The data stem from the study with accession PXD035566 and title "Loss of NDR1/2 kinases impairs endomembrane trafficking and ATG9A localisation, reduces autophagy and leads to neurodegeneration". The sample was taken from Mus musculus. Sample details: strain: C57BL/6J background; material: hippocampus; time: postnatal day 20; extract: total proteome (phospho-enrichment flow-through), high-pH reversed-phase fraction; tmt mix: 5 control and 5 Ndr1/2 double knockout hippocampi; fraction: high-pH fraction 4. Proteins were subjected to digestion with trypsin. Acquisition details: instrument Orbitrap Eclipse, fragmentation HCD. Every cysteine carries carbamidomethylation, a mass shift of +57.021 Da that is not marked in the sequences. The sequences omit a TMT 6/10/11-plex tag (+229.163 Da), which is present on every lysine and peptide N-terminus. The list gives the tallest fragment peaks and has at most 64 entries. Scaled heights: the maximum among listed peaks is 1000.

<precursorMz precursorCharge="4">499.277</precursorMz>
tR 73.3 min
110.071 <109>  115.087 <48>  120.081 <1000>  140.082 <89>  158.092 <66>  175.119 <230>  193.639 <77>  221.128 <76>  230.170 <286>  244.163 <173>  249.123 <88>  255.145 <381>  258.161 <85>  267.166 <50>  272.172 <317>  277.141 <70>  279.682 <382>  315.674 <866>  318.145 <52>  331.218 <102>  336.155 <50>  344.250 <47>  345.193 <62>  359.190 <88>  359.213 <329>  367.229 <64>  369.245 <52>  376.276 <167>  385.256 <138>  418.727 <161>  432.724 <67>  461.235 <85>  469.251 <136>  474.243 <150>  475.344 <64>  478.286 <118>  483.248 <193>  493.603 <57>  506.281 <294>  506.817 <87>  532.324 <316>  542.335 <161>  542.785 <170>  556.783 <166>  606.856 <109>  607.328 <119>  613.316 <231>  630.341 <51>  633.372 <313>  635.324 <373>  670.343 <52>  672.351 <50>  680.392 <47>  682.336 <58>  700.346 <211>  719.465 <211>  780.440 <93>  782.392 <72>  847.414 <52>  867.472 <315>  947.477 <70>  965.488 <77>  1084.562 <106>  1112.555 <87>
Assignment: EFEFEAHRPFVK
Reliability: almost certain
Mods: only the fixed ones
Chemical formula: C89[13C]8H142N20[15N]2O23
Theoretical neutral mass: 1993.0827 Da
Protein's organism: Mus musculus
Observed mass: 1993.079 Da
Order not shown by the fragments: H7-R8, P9-F10
Assigned peaks:
120.081	imm(F)
635.324	b3
359.213	b1
506.281	b2
230.170	tag ion
719.465	y4
376.276	y1
542.335	y7²⁺
607.328	a3
478.286	a2
110.071	imm(H)
606.856	y8²⁺
331.218	a1
506.817	y6²⁺
782.392	b4
475.344	y2
680.392	y9²⁺